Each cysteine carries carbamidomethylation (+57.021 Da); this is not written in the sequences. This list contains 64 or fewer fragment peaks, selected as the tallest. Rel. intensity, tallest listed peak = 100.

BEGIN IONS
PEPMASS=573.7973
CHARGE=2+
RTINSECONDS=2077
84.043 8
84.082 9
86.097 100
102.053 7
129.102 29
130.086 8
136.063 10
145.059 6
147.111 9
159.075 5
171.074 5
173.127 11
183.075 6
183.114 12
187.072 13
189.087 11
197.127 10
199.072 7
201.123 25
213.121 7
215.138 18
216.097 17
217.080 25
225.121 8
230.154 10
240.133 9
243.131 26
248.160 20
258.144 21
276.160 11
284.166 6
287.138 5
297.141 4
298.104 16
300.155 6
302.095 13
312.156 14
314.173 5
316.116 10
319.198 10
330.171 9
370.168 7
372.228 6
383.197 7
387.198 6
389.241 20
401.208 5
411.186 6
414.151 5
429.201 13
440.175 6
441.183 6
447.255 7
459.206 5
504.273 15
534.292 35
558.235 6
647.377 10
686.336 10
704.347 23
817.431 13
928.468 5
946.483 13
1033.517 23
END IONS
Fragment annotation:
147.111,y1 +K
276.160,y2 +E
389.241,y3 +L
504.273,y4 +D
704.347,y6 +EA
817.431,y7 +I
946.483,y8 +E
1033.517,y9 +S
201.123,b2 +IS
330.171,b3 +E
129.102,y1-H2O
130.086,y1-NH3
258.144,y2-H2O
372.228,y3-NH3
686.336,y6-H2O
928.468,y8-H2O
183.114,b2-H2O
312.156,b3-H2O
173.127,a2
159.075,internal AD-CO
187.072,internal AD
189.087,internal SE-CO
199.072,internal SE-H2O
215.138,internal EI-CO
217.080,internal SE
225.121,internal EI-H2O
243.131,internal EI
298.104,internal EAD-H2O
300.155,internal ADL
314.173,internal IEA
316.116,internal EAD
429.201,internal IEAD
459.206,internal SEIE
84.043,Imm-E-H2O
84.082,Imm-K-NH3
86.097,Imm-L/I
102.053,Imm-E
Proposed peptide: ISEIEADLEK [confident, 99%]
PTMs: none
Chemical formula: C49H83N11O20
Explained intensity: 70%
Bonds covered: 8 of 9

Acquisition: For digestion, trypsin was used.